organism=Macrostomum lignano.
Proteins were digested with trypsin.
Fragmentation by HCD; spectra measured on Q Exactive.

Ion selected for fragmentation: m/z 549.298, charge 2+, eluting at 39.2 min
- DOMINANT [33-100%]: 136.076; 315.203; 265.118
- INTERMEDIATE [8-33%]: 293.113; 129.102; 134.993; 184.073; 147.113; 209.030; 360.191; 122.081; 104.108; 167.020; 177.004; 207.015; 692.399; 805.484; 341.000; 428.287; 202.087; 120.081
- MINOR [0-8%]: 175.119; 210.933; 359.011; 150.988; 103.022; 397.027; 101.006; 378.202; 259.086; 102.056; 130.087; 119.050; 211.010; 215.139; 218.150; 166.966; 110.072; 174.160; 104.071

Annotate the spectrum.
147.113,y1 +K
218.150,y2 +A
315.203,y3 +P
428.287,y4 +L
692.399,y6 +TY
805.484,y7 +L
293.113,b2 +YE
129.102,y1-H2O
130.087,y1-NH3
265.118,a2
378.202,a3
215.139,internal LT
102.056,immonium E
136.076,immonium Y

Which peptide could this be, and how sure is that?
YELTYLPAK
Assignment confidence: 99%
Other contenders: none

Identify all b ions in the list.
b2.